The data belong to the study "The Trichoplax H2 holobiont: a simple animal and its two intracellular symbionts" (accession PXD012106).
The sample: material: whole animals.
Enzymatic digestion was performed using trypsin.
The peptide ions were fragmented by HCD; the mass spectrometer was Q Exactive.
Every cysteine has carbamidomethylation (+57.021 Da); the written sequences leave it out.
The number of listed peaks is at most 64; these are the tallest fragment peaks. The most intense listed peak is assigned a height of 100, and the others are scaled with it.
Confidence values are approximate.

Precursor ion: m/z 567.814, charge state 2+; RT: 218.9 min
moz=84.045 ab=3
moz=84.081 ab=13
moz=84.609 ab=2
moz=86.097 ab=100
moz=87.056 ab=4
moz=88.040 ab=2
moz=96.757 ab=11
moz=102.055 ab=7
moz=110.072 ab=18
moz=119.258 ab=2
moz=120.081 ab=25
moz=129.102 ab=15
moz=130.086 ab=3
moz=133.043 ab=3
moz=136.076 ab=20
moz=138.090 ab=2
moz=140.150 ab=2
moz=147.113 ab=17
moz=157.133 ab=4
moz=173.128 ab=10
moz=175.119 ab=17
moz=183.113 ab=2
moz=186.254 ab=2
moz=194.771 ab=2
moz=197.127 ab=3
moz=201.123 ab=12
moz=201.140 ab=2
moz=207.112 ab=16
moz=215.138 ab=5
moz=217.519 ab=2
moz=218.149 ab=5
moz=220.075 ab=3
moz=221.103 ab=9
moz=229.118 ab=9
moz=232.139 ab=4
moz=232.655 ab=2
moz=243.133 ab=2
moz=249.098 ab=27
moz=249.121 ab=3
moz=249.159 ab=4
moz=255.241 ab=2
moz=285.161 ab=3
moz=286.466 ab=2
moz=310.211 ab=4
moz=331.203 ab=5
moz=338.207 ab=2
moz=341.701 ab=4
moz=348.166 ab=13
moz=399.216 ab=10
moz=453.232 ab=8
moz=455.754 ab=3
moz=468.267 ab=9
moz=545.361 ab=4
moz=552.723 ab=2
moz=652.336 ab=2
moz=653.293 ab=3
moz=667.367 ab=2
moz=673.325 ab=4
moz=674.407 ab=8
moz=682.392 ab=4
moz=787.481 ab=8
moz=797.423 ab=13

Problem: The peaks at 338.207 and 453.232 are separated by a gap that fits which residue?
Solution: The residue mass of aspartate (D) is 115.027, which matches the gap of 115.025.

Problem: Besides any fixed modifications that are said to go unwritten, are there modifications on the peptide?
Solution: Yes, record cyclisation to pyroglutamate on the N-terminus.

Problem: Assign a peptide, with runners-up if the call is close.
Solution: [Gln->pyro-Glu]-QLIDITHGVR (90%)

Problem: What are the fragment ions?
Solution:
84.045: a1
86.097: imm(L/I)
88.040: imm(D)
110.072: imm(H)
175.119: y1
197.127: a2
201.123: internal ID-CO
207.112: b2-H2O
215.138: internal IT
229.118: internal ID
285.161: y5²⁺
310.211: a3
331.203: y3
338.207: b3
341.701: y6²⁺
399.216: y7²⁺
453.232: b4
455.754: y8²⁺
468.267: y4
667.367: b6
682.392: y6
797.423: y7